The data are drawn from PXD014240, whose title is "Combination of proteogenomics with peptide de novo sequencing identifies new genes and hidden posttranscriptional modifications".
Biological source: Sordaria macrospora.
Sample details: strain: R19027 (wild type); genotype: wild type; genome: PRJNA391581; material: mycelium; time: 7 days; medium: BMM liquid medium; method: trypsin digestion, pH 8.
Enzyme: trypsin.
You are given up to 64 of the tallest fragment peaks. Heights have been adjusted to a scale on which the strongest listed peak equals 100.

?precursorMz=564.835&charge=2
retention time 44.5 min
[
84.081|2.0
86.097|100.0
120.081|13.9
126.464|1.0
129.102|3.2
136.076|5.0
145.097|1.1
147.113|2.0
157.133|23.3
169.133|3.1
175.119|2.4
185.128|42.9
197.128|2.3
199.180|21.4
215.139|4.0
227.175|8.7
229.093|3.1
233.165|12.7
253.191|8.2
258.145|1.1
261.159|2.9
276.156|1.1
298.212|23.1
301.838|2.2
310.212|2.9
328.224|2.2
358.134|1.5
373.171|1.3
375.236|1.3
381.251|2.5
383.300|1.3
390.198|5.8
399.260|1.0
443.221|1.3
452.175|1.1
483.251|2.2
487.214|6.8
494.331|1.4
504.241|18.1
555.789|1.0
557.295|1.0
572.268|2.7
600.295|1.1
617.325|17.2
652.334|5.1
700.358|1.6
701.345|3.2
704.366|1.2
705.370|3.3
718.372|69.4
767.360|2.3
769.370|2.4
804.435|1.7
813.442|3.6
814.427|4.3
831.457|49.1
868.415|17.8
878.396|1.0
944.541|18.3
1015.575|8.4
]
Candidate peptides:
1. LAIITINNEK, 99%
Modifications: none | Chemical formula: C50H89N13O16 | Matched intensity: 82% | Bonds covered: 9 of 9 | Organism: Sordaria macrospora | Observed mass: 1127.655 Da
Peak identities:
84.081,Imm-K-NH3
86.097,Imm-L/I
129.102,y1-H2O
147.113,y1
157.133,a2
185.128,b2
197.128,internal-IT-H2O
199.180,internal-II-CO
215.139,internal-IT
227.175,internal-II
229.093,internal-NN
258.145,y2-H2O
276.156,y2
298.212,b3
310.212,internal-IIT-H2O
328.224,internal-IIT
358.134,internal-NNE
373.171,y3-NH3
390.198,y3
399.260,internal-AIIT
487.214,y4-NH3
494.331,b5-H2O
504.241,y4
600.295,y5-NH3
617.325,y5
700.358,y6-H2O
701.345,y6-NH3
718.372,y6
813.442,y7-H2O
814.427,y7-NH3
831.457,y7
944.541,y8
1015.575,y9